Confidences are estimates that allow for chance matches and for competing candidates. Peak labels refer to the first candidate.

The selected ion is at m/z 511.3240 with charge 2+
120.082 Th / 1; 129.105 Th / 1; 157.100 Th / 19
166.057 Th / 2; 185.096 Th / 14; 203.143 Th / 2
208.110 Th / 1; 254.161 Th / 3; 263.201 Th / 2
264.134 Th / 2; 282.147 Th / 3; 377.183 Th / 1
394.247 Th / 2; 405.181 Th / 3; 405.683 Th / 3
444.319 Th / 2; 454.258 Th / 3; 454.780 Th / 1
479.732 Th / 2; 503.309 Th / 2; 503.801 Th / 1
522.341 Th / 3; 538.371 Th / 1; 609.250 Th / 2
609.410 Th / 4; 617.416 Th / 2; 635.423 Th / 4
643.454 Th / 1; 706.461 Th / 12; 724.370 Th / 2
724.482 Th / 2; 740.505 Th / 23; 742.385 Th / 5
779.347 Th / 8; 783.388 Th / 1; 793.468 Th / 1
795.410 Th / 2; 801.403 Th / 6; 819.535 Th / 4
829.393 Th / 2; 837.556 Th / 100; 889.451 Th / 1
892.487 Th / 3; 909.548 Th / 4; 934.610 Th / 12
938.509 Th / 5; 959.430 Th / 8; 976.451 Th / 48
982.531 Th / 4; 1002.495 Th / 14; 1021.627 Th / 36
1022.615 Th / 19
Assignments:
| m/z | ion |
|---|---|
| 203.143 | y2 |
| 444.319 | y4 |
| 643.454 | y6 |
| 740.505 | y7 |
| 837.556 | y8 |
| 934.610 | y9 |
| 185.096 | b2 |
| 282.147 | b3 |
| 264.134 | b3-H2O |
| 157.100 | a2 |
| 394.247 | int PPAK |
| 522.341 | int PPAKK |
| 538.371 | int PAKKL |
| 609.410 | int PAKKLA |
| 635.423 | int PPAKKL |
Proposed sequence: SPPPAKKLAL, 0.99
Mods: none
Molecular formula: C48H84N12O12
Theoretical neutral mass: 1020.6332 Da
Matched intensity: 47%
Backbone bonds with an ion: 6 of 9
Source protein: Ubiquitin carboxyl-terminal hydrolase 36 (USP36, Q9P275)
Species: Homo sapiens
Precursor neutral mass: 1020.633 Da
Order not shown by the fragments: A5-K6, K7-L8, A9-L10

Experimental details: Origin (species): Homo sapiens. Sample details: strain: C1R.B*07:02; material: B-lymphoblastoid cells; genotype: transfected with HLA-B*07:02; treatment: uninfected; extract: HLA class I peptides immunopurified with W6/32 antibody; fraction: pool 4. These are peptides measured without any protease digest. Note that the instrument was Q Exactive.